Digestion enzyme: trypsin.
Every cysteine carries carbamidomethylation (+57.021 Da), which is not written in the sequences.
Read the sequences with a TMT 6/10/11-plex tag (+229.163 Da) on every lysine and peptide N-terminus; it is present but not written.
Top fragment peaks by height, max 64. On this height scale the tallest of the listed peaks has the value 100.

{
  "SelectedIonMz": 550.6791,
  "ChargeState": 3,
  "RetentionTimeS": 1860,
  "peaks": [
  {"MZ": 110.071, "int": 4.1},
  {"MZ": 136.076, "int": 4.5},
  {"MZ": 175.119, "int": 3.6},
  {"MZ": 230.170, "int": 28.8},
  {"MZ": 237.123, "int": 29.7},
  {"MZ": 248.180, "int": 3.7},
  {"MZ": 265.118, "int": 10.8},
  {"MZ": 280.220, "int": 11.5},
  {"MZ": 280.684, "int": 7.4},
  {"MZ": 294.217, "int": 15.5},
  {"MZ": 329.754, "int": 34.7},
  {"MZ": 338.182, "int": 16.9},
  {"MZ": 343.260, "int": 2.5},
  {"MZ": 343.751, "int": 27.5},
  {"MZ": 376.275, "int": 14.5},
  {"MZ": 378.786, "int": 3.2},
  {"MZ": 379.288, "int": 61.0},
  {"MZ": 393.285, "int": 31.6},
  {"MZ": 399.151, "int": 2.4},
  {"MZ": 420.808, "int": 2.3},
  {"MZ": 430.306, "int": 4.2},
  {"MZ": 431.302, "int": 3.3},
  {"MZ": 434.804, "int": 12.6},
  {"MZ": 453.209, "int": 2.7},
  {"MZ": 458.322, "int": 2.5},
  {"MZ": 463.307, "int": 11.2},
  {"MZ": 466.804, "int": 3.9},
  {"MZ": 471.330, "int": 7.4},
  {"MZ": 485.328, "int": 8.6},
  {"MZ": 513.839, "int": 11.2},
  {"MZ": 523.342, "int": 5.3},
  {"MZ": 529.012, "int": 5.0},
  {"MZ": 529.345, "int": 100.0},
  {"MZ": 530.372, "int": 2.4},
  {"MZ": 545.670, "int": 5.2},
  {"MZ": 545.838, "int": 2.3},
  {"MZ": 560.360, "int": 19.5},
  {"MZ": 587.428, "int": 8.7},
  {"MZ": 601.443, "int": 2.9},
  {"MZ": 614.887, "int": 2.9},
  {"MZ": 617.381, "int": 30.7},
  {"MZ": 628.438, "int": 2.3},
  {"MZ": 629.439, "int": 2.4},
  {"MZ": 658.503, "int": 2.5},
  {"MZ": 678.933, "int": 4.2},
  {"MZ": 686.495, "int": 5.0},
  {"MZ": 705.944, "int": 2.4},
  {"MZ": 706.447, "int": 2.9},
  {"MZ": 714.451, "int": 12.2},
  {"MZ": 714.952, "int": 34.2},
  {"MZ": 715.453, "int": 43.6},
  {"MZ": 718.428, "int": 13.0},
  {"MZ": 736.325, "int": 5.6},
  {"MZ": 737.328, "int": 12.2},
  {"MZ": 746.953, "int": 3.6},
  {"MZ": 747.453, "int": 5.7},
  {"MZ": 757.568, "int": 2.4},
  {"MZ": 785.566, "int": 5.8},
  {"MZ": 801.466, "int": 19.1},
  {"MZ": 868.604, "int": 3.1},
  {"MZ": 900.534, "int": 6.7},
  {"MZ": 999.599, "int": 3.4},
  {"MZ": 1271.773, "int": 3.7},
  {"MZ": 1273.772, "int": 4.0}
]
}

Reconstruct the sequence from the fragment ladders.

The neutral mass is 1649.015 Da for the 3+ precursor at m/z 550.6791.

y series (read from the C-terminus; start 19.018, water plus a proton):
y1 376.275: +357.257 = K(+229.16)
y2 463.307: +87.032 = S
y3 560.360: +97.053 = P
y4 617.381: +57.021 = G
y5 718.428: +101.047 = T
Whole peptide (MH+) minus the last y ion: 931.59 = an unread stretch

b-ion series, N-terminus onward, starting at 1.007 (a proton):
b1 587.428: +586.421 = K(+229.16) with the terminal +229.16
b2 686.495: +99.067 = V
b3 785.566: +99.071 = V

Joining the ladders at b 785.566 and y 718.428: 147.04 = M(+15.99)

The spectrum is assigned to KVVM[Oxidation]TGPSK, calculated mass 1649.015 Da.

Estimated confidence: confident, 99%
What each peak is: [(529.345, "prec-CH4SO+++"), (393.285, "b3++"), (617.381, "y4"), (230.170, "cleaved tag"), (343.751, "b2++"), (560.360, "y3"), (801.466, "y6-CH4SO"), (294.217, "b1++"), (376.275, "y1"), (718.428, "y5"), (463.307, "y2"), (587.428, "b1"), (280.684, "y3++"), (900.534, "y7-CH4SO"), (785.566, "b3"), (686.495, "b2"), (466.804, "b4++"), (999.599, "y8-CH4SO"), (868.604, "b4-CH4SO"), (658.503, "a2"), (757.568, "a3"), (545.838, "b6++")]